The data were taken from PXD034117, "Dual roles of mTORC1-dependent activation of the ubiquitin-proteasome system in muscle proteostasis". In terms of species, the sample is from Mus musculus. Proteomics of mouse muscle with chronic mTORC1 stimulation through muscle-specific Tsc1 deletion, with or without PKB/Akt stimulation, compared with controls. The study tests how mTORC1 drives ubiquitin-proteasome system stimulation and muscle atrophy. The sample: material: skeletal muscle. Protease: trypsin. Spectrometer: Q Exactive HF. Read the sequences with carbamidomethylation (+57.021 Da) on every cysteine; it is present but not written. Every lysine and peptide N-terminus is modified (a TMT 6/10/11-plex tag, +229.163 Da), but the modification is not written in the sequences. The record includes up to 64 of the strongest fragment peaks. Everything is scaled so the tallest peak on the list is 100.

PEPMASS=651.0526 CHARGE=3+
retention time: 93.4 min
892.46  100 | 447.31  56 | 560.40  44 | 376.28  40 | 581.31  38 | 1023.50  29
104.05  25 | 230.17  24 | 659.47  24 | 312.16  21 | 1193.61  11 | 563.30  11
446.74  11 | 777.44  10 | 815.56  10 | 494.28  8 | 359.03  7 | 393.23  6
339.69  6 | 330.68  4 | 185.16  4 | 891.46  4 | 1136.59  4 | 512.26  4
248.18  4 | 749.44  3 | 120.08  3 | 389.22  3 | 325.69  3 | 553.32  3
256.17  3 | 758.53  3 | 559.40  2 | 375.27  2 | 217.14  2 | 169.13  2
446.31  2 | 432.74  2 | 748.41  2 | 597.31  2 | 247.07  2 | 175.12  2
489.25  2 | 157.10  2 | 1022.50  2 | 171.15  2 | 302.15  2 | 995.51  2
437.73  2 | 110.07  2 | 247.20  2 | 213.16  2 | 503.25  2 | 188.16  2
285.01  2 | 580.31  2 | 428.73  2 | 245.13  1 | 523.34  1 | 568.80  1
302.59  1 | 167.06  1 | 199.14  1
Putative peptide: YTSPVDMLGVVLAK
Reliability: 99%
Also possible: none found
Modified residues: only the fixed ones; Formula: C84[13C]8H153N17[15N]2O24S; Monoisotopic mass: 1950.1266 Da; Cleavages seen: 12 of 13; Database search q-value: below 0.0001; Measured neutral mass: 1950.136 Da
Annotation: 892.46: b6 | 447.31: y2 | 560.40: y3 | 376.28: y1 | 581.31: b3 | 1023.50: b7 | 104.05: imm M | 230.17: cleaved tag | 659.47: y4 | 312.16: internal-PVD | 1193.61: b9 | 563.30: b3-H2O | 777.44: b5 | 815.56: y6 | 494.28: b2 | 393.23: b1 | 185.16: internal-VL-CO | 1136.59: b8 | 749.44: a5 | 553.32: a3 | 256.17: internal-GVV | 758.53: y5 | 217.14: internal-ML-CO | 247.07: internal-DM | 157.10: internal-GV | 171.15: internal-VV-CO | 302.15: internal-MLG | 995.51: a7 | 213.16: internal-VL | 245.13: internal-ML | 199.14: internal-VV